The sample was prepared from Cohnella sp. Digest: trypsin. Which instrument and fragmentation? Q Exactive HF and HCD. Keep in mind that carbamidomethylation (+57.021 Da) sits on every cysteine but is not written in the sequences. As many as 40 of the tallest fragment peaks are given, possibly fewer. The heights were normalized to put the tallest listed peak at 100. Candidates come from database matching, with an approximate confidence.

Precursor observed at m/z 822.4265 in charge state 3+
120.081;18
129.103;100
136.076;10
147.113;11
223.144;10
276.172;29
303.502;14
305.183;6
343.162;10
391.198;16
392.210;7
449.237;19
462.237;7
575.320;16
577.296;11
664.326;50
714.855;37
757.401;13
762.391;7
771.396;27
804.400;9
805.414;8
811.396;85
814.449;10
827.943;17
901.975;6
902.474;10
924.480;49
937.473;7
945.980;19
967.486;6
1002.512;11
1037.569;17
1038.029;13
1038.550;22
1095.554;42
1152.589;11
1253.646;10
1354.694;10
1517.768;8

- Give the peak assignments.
  147.11 is y_1+, 305.18 is y_3+, 392.21 is y_4+, 449.24 is y_5+, 577.30 is y_6+, 664.33 is y_7+, 811.40 is y_8+, 924.48 is y_9+, 1037.57 is y_10+, 1152.59 is y_11+, 1253.65 is y_12+, 1354.69 is y_13+, 1517.77 is y_14+, 902.47 is y_17++, 945.98 is y_18++, 1002.51 is y_19++, 1038.03 is y_20++, 1095.55 is y_21++, 276.17 is b_2+, 391.20 is b_3+, 462.24 is b_4+, 575.32 is b_5+, 714.86 is b_13++, 771.40 is b_14++, 827.94 is b_15++, 129.10 is y_1-H2O+, 937.47 is y_18-NH3++, 762.39 is b_14-H2O++, 120.08 is imm F, 136.08 is imm Y

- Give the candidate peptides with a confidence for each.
  FKDALSGTKYTTDILFSQGSSAK
Posterior probability: 0.99